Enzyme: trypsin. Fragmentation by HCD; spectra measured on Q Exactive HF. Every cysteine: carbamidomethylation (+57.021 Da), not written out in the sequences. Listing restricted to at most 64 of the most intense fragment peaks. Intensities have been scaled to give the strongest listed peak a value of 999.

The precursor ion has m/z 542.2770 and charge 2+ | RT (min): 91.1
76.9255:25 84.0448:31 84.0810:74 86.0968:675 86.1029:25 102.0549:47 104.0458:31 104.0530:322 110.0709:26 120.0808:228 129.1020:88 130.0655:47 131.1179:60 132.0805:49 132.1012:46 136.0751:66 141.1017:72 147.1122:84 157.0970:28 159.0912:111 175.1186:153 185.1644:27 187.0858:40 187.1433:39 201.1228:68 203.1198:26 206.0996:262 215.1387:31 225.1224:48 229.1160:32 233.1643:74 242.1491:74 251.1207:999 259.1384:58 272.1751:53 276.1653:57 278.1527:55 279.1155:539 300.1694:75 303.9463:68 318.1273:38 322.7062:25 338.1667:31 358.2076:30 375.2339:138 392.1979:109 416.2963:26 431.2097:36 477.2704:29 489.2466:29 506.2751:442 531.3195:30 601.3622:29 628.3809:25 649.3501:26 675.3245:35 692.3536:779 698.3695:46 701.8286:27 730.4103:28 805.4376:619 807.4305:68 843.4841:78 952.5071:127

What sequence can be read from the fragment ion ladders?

Given a precursor m/z of 542.2770 and a charge of 2+, the neutral mass equals 1082.539 Da.

y series, reading in from the C-terminus, initial value water plus a proton (19.018):
y1 175.1186: +156.1008 = R
y2 276.1653: +101.0467 = T
y3 375.2339: +99.0686 = V
y4 506.2751: +131.0412 = M
y5 692.3536: +186.0785 = W
y6 805.4376: +113.0840 = L/I
y7 952.5071: +147.0695 = F
Last y ion to whole peptide (MH+): 131.04 = M

The b series is read from the N-terminus and starts from a proton (1.007):
b2 279.1155: +278.1082 = tentatively D + Y, or F + M, order unknown
b3 392.1979: +113.0824 = L/I

Match: MFLWMVTR, calculated mass 1082.541 Da. Telling L from I takes more than these masses.

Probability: 0.99
Annotation: 175.1186: y1; 276.1653: y2; 375.2339: y3; 506.2751: y4; 692.3536: y5; 805.4376: y6; 952.5071: y7; 279.1155: b2; 392.1979: b3; 259.1384: y2-NH3; 358.2076: y3-NH3; 489.2466: y4-NH3; 675.3245: y5-NH3; 338.1667: y5-NH3 2+; 251.1207: a2; 201.1228: int VT; 272.1751: int LW-CO; 300.1694: int LW; 318.1273: int WM; 431.2097: int LWM; 86.0968: imm L/I; 104.0530: imm M; 120.0808: imm F; 159.0912: imm W